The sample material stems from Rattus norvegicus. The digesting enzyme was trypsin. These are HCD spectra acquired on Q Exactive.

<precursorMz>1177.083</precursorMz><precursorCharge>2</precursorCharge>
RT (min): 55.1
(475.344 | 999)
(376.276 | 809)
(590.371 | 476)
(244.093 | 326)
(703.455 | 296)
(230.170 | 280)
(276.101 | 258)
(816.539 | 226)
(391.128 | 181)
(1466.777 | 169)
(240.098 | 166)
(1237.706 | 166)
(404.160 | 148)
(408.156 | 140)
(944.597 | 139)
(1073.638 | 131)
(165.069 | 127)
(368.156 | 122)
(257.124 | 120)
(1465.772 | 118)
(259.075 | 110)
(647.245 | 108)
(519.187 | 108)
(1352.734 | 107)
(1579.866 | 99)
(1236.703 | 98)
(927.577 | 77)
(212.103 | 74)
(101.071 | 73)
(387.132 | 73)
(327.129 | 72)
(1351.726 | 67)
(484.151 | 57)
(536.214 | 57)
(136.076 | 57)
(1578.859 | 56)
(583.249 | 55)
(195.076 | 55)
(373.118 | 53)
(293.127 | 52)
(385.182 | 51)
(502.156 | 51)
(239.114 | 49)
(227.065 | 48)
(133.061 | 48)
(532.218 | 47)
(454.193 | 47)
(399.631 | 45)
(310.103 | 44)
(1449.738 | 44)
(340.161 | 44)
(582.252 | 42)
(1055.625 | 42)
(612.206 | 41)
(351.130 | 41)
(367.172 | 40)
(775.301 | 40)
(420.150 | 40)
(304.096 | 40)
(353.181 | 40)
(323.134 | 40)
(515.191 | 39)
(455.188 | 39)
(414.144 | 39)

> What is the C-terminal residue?
Residue: lysine (K).

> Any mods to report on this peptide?
Yes, the peptide has oxidation on M3 and a TMT 6/10/11-plex tag on K17.

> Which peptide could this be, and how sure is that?
DQM(ox)QQQLNDYEQLLDVK(tmt) 99%

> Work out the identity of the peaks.
475.344 = y2, 376.276 = y1, 590.371 = y3, 244.093 = b2, 703.455 = y4, 230.170 = cleaved tag, 276.101 = internal QM(ox), 816.539 = y5, 391.128 = b3, 1466.777 = y10 iso1, 404.160 = internal QM(ox)Q, 944.597 = y6, 1073.638 = y7, 257.124 = internal QQ, 1465.772 = y10, 647.245 = b5, 519.187 = b4, 1352.734 = y9 iso1, 1579.866 = y11 iso1, 1236.703 = y8, 927.577 = y6-NH3, 101.071 = immonium Q, 327.129 = b3-CH4SO, 1351.726 = y9, 136.076 = immonium Y, 1578.859 = y11, 583.249 = b5-CH4SO, 373.118 = b3-H2O, 385.182 = internal QQQ, 502.156 = b4-NH3, 227.065 = b2-NH3, 532.218 = internal QM(ox)QQ, 1055.625 = y7-H2O, 775.301 = b6, 455.188 = b4-CH4SO